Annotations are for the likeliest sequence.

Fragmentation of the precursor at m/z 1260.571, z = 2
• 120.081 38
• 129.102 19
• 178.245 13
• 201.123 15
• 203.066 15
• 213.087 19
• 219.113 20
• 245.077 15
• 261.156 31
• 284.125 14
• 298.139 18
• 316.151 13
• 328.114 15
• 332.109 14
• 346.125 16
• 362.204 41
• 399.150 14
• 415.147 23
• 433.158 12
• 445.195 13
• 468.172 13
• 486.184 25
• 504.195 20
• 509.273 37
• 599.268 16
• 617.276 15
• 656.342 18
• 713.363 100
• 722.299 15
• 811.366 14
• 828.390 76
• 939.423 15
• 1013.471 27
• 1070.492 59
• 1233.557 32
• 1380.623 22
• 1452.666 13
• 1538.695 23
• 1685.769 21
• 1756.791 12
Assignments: 261.156 [y2+ +NK], 362.204 [y3+ +T], 509.273 [y4+ +F], 656.342 [y5+ +F], 713.363 [y6+ +G], 828.390 [y7+ +N(+0.98)], 1013.471 [y9+ +GQ], 1070.492 [y10+ +G], 1233.557 [y11+ +Y], 1380.623 [y12+ +F], 1538.695 [y14+ +SA], 1685.769 [y15+ +F], 1756.791 [y16+ +A], 201.123 [b2+ +LS], 316.151 [b3+ +D], 445.195 [b4+ +E], 617.276 [b6+ +TA], 129.102 [y1-H2O+], 811.366 [y7-NH3+], 939.423 [y8-NH3+], 298.139 [b3-H2O+], 599.268 [b6-H2O+], 203.066 [int(SD)], 219.113 [int(AF)], 245.077 [int(DE)], 328.114 [int(DET-H2O)], 332.109 [int(SDE)], 346.125 [int(DET)], 433.158 [int(SDET)], 120.081 [imm. F]
Candidate peptides:
- LSDETAFAFSAFYGGQN(+0.98)GFFTNK (confidence 99%)
Calculated mass: 2519.1281 Da | Matched intensity: 82% | Observed mass: 2519.127 Da | Residues the ladder does not order: L1-S2, T5-A6, S10-A11, G15-Q16, N22-K23

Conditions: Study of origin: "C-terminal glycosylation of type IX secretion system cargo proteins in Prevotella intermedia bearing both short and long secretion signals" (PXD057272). The sample was obtained from Prevotella intermedia ATCC 25611 = DSM 20706. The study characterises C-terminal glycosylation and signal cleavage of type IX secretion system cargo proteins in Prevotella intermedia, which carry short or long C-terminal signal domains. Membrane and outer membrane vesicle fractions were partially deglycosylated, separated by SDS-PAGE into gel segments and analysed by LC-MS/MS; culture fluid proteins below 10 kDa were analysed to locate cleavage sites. Recorded for this sample: strain: ATCC 25611; medium: brain-heart infusion and tryptic soy broth with hemin, vitamin K and cysteine; time: 24 h growth. Proteolysis was carried out with trypsin. Instrument used: Orbitrap Fusion Lumos.